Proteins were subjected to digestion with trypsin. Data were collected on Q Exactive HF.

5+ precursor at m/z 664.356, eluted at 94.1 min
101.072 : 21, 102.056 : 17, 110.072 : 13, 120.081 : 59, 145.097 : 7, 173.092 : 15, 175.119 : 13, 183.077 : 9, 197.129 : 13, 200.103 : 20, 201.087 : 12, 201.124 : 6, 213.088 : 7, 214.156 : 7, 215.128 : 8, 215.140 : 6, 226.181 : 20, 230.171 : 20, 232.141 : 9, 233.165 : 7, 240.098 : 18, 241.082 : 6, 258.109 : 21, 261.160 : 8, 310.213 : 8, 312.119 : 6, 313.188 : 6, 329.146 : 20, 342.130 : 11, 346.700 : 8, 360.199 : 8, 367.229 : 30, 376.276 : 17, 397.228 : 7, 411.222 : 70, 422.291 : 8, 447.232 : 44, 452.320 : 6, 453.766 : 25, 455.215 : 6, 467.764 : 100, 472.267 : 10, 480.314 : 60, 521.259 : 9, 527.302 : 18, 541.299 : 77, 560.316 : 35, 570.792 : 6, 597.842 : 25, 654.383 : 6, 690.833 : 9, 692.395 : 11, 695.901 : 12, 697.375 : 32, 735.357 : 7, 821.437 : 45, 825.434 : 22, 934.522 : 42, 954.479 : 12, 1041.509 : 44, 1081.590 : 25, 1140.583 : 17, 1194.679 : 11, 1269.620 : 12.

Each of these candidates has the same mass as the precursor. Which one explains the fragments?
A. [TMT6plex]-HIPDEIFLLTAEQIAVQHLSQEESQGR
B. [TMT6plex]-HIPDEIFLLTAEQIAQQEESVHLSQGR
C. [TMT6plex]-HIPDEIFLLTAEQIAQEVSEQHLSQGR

C, peptide [TMT6plex]-HIPDEIFLLTAEQIAQEVSEQHLSQGR. Matched b and y ions per candidate: 17 for A, 20 for B and 26 for C.

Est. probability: 0.99
Peaks accounted for: 101.072 = immonium Q, 102.056 = immonium E, 110.072 = immonium H, 120.081 = immonium F, 145.097 = internal TA-CO, 173.092 = internal TA, 175.119 = y1+, 183.077 = internal AE-H2O, 197.129 = internal LT-H2O, 200.103 = internal AQ, 201.087 = internal AE, 201.124 = internal LS, 213.088 = internal PD, 215.140 = internal LT, 230.171 = cleaved tag, 232.141 = y2+, 233.165 = internal IF-CO, 240.098 = internal EQ-H2O, 258.109 = internal EQ, 261.160 = internal IF, 313.188 = internal QIA, 329.146 = internal AEQ, 342.130 = internal PDE, 346.700 = b4++, 360.199 = y3+, 367.229 = b1+, 411.222 = b5++, 447.232 = y4+, 452.320 = a2+, 455.215 = internal IPDE, 467.764 = b6++, 480.314 = b2+, 521.259 = y9++, 541.299 = b7++, 560.316 = y5+, 570.792 = y10++, 597.842 = b8++, 654.383 = b9++, 690.833 = y12-NH3++, 692.395 = b4+, 695.901 = b10-H2O++, 697.375 = y6+, 821.437 = b5+, 825.434 = y7+, 934.522 = b6+, 954.479 = y8+, 1041.509 = y9+, 1081.590 = b7+, 1140.583 = y10+, 1194.679 = b8+, 1269.620 = y11+